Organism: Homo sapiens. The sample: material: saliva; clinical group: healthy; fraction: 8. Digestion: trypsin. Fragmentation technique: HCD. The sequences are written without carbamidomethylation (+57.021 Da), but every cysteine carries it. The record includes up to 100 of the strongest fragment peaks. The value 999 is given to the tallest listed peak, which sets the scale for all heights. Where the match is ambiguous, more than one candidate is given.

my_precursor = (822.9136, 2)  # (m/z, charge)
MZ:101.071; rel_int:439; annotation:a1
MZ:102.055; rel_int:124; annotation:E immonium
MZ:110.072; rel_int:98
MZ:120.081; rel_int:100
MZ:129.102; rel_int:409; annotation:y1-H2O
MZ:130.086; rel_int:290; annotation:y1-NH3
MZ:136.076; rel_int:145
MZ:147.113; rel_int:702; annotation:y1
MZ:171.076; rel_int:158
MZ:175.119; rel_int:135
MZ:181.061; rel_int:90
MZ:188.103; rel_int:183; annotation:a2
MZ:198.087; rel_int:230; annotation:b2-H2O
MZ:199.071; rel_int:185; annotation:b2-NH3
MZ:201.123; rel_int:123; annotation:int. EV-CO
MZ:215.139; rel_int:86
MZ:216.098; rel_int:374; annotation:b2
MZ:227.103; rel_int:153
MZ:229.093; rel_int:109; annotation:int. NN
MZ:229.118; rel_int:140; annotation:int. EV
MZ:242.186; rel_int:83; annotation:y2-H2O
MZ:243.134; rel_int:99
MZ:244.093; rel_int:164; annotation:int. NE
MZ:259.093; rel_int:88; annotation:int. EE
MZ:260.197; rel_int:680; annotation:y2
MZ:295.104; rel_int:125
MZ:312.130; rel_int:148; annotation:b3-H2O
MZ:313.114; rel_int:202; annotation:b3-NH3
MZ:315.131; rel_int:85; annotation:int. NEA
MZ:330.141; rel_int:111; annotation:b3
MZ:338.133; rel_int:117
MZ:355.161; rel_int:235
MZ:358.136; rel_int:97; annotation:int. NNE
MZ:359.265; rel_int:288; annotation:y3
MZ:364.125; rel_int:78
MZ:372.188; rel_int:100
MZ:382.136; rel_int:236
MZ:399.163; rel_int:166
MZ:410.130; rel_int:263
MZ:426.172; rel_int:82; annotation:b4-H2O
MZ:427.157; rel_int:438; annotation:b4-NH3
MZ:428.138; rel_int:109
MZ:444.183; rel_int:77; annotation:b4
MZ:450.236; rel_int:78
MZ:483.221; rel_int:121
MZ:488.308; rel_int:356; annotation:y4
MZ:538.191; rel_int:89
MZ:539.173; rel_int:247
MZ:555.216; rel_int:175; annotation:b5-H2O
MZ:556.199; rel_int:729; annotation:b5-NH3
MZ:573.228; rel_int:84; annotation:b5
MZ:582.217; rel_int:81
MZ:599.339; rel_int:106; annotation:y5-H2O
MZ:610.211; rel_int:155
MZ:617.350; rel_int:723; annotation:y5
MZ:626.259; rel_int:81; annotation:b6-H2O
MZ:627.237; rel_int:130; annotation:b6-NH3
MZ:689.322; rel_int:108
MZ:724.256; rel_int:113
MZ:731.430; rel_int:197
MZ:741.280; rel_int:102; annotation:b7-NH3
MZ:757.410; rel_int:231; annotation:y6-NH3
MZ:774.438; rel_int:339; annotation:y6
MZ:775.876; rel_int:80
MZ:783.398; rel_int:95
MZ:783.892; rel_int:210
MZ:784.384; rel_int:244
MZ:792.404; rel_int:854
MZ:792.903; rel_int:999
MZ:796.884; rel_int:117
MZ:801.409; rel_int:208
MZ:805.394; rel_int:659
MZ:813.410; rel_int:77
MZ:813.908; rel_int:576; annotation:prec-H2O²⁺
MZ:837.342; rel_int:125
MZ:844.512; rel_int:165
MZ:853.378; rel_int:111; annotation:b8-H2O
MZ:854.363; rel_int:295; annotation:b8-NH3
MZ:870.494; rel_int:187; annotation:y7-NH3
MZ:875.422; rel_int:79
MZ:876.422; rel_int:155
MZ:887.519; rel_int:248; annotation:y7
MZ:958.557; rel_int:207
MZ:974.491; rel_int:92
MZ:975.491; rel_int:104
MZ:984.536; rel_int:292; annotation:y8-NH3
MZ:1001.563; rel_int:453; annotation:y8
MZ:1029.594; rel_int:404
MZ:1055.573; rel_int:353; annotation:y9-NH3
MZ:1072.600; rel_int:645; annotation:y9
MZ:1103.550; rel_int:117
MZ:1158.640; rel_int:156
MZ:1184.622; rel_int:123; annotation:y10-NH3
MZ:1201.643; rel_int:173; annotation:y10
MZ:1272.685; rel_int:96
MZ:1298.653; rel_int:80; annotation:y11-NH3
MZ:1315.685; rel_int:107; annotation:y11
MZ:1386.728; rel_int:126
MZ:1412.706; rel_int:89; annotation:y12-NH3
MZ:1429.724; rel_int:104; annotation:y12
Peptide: QSNNEANLR(cit)EEVLK (99%)
Elemental formula: C67H113N21O27; Share of listed intensity explained: 58%; Source protein: Programmed cell death 6-interacting protein (PDCD6IP, Q8WUM4); Position in protein: 641-654; Neutral mass: 1643.813 Da